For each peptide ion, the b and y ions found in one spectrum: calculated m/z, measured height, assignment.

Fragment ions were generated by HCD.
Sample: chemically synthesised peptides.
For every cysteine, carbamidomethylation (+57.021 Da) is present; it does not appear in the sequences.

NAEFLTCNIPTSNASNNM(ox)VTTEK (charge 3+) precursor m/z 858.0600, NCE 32
147.1128 342 y1
186.0873 999 b2
276.1554 158 y2
315.1299 653 b3
377.2031 266 y3
419.7024 3 y7++
462.1983 503 b4
478.2508 595 y4
520.2399 80 y9++
555.7584 19 y10++
575.2824 242 b5
577.3192 137 y5
656.2959 136 y12++
676.3301 135 b6
724.3546 234 y6
755.3461 99 y14++
811.8881 23 y15++
836.3607 4 b7
838.3975 156 y7
952.4404 178 y8
1039.4724 325 y9
1110.5095 124 y10
1224.5525 33 y11
1311.5845 6 y12
1412.6322 44 y13
1509.6849 198 y14

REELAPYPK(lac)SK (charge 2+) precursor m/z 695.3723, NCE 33
147.1128 100 y1
234.1448 275 y2
286.1510 24 b2
300.1610 8 b5++
348.6874 61 b6++
415.1936 60 b3
430.2191 10 b7++
434.2609 77 y3
478.7455 6 b8++
528.2776 79 b4
531.3137 707 y4
578.8035 9 b9++
599.3148 383 b5
622.3195 8 b10++
694.3770 38 y5
696.3675 41 b6
791.4298 126 y6
859.4308 999 b7
862.4669 41 y7
956.4836 31 b8
975.5510 20 y8
1104.5935 8 y9
1156.5997 247 b9
1233.6361 17 y10
1243.6317 99 b10

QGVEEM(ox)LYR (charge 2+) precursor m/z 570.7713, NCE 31
175.1190 878 y1
186.0873 425 b2
285.1557 535 b3
299.6545 58 y4++
338.1823 999 y2
451.2664 265 y3
478.2313 74 y7++
598.3018 510 y4
727.3444 559 y5
856.3869 637 y6
955.4553 105 y7
966.4237 50 b8
1012.4768 157 y8

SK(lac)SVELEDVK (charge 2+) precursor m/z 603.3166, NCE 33
147.1128 460 y1
246.1812 181 y2
288.1554 396 b2
361.2082 139 y3
375.1874 176 b3
490.2508 229 y4
559.8006 31 y9++
603.3348 999 y5
732.3774 195 y6
831.4458 371 y7
918.4778 919 y8
1118.5940 15 y9

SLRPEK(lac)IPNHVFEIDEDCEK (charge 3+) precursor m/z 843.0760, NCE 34
147.1128 594 y1
201.1234 418 b2
357.2245 180 b3
622.8409 856 b10++
672.3751 210 b11++
745.9094 145 b12++
783.4359 382 b6
810.4307 325 b13++
896.5200 924 b7
1107.6157 999 b9
1244.6746 213 b10

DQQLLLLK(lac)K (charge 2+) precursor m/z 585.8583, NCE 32
147.1128 610 y1
244.0928 912 b2
347.2289 906 y2
372.1514 779 b3
460.3130 708 y3
464.3155 30 y7++
485.2354 288 b4
512.8055 14 b8++
528.3448 9 y8++
573.3970 720 y4
598.3195 122 b5
686.4811 999 y5
711.4036 30 b6
799.5651 589 y6
824.4876 40 b7
927.6237 381 y7

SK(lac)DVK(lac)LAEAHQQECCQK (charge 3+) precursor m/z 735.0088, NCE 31
147.1128 427 y1
275.1714 80 y2
288.1554 803 b2
403.1823 999 b3
502.2508 220 b4
676.3463 139 b11++
702.3668 242 b5
751.3298 58 y12++
958.4355 836 y15++
1015.5306 20 b8
1086.5677 52 b9

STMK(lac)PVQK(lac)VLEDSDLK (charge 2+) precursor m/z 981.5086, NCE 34
147.1128 62 y1
189.0870 64 b2
260.1969 110 y2
320.1275 29 b3
375.2238 22 y3
462.2558 85 y4
520.2435 76 b4
577.2828 102 y5
617.2963 13 b5
623.8299 12 y10++
673.3641 11 y11++
706.3254 122 y6
716.3647 13 b6
721.8905 96 y12++
819.4094 252 y7
821.9485 73 y13++
918.4778 208 y8
1118.5940 184 y9
1143.6078 10 b9
1246.6525 135 y10
1345.7209 73 y11
1442.7737 999 y12
1642.8898 38 y13